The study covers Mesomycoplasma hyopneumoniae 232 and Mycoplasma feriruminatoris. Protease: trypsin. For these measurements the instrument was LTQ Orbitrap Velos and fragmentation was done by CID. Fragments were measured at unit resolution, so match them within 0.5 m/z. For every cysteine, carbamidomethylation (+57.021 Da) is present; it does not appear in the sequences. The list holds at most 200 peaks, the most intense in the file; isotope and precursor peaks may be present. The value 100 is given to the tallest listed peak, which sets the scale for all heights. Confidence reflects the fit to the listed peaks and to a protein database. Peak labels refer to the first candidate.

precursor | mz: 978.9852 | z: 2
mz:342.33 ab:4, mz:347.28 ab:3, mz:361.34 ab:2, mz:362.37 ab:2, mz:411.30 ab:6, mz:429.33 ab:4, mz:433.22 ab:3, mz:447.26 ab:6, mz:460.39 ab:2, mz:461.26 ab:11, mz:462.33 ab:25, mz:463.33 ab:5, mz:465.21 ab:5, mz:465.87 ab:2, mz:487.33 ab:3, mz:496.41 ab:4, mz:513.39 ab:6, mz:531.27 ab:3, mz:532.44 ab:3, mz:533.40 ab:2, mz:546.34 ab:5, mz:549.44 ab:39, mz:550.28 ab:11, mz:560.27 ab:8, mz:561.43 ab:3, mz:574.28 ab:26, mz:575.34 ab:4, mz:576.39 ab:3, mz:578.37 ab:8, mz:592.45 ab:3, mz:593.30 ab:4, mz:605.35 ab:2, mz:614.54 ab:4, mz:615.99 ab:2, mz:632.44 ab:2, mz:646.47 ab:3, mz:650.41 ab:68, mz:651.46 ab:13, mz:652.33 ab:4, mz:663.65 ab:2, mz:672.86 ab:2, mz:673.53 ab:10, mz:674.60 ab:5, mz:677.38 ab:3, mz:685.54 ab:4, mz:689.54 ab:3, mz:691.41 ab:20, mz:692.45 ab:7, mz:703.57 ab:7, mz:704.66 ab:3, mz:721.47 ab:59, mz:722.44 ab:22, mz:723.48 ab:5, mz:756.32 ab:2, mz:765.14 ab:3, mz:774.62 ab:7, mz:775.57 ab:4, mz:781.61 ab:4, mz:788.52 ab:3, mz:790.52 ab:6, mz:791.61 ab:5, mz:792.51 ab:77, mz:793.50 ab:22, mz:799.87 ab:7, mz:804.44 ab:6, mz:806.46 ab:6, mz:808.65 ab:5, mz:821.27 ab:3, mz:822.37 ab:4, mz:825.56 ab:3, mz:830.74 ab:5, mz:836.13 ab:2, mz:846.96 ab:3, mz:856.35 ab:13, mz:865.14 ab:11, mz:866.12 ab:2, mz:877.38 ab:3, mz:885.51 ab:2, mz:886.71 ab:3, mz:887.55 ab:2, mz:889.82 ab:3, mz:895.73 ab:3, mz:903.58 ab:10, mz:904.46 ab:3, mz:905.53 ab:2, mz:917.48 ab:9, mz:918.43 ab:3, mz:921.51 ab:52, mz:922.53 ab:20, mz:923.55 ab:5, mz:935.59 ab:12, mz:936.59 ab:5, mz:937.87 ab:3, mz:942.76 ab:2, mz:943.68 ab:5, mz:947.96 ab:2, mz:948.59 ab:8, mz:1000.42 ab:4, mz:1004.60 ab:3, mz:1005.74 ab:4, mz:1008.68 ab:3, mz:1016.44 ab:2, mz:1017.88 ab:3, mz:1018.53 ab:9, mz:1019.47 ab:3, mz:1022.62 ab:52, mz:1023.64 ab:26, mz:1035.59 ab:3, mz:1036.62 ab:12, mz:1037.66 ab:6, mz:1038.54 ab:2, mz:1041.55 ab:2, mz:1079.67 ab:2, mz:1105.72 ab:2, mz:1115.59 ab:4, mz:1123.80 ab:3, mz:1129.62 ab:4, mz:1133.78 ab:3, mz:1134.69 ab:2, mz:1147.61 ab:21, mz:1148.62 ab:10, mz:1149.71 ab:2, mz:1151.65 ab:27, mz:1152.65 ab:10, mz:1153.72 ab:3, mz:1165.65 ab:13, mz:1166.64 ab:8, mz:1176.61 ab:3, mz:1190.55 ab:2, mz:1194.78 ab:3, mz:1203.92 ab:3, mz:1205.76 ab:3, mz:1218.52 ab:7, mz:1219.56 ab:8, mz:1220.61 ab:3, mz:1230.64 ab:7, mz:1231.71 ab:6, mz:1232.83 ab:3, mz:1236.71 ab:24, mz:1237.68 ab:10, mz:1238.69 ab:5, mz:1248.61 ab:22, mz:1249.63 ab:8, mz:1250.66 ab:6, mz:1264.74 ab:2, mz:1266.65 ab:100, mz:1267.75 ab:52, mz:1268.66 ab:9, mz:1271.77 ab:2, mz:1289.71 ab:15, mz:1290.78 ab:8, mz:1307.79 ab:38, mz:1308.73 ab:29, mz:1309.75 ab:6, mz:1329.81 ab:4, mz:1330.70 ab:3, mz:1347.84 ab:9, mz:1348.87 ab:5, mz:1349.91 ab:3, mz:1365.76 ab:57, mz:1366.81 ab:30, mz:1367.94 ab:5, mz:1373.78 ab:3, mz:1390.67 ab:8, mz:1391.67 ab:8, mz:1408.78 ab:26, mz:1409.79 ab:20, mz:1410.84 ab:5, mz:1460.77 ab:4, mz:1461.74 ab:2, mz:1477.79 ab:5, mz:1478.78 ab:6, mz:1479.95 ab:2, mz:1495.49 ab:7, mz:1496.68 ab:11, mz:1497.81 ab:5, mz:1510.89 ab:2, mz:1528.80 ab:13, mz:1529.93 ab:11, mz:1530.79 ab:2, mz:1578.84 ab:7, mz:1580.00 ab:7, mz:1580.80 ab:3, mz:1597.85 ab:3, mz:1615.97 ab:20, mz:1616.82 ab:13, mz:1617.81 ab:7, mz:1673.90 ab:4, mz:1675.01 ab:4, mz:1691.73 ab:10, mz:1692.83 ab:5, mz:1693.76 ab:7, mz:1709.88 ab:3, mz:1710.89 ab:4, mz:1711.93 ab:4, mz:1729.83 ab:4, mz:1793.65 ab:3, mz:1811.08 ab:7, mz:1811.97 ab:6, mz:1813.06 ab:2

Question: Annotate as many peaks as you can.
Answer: 361.34: y3, 462.33: y4, 549.44: y5, 650.41: y6, 721.47: y7, 792.51: y8, 921.51: y9, 461.26: y9^2+, 1022.62: y10, 1151.65: y11, 1266.65: y12, 1365.76: y13, 1528.80: y14, 1615.97: y15, 865.14: y16^2+, 342.33: b3, 429.33: b4, 592.45: b5, 691.41: b6, 806.46: b7, 935.59: b8, 1036.62: b9, 1165.65: b10, 1236.71: b11, 1307.79: b12, 1408.78: b13, 1709.88: b16, 632.44: y6-H2O, 903.58: y9-H2O, 1004.60: y10-H2O, 1248.61: y12-H2O, 1597.85: y15-H2O, 1710.89: y16-H2O, 411.30: b4-H2O, 574.28: b5-H2O, 673.53: b6-H2O, 788.52: b7-H2O, 917.48: b8-H2O, 1018.53: b9-H2O, 1147.61: b10-H2O, 1289.71: b12-H2O, 1390.67: b13-H2O, 1477.79: b14-H2O, 1578.84: b15-H2O, 463.33: y4 isotope, 550.28: y5 isotope, 575.34: b5-H2O isotope, 651.46: y6 isotope, 674.60: b6-H2O isotope, 692.45: b6 isotope, 722.44: y7 isotope, 793.50: y8 isotope, 918.43: b8-H2O isotope, 922.53: y9 isotope, 936.59: b8 isotope, 1019.47: b9-H2O isotope, 1023.64: y10 isotope, 1037.66: b9 isotope, 1148.62: b10-H2O isotope, 1152.65: y11 isotope, 1166.64: b10 isotope, 1237.68: b11 isotope, 1267.75: y12 isotope, 1290.78: b12-H2O isotope, 1308.73: b12 isotope, 1366.81: y13 isotope, 1391.67: b13-H2O isotope, 1409.79: b13 isotope, 1529.93: y14 isotope, 1580.00: b15-H2O isotope, 1616.82: y15 isotope

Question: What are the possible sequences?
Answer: DIISYVDETEAATSTITK (prob. 0.99)

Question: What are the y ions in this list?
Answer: y3, y4, y5, y6, y7, y8, y9, y10, y11, y12, y13, y14, y15 and y16.

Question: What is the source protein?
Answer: 46 kDa surface antigen (p46, P0C0J7, Mesomycoplasma hyopneumoniae), residues 73 to 90.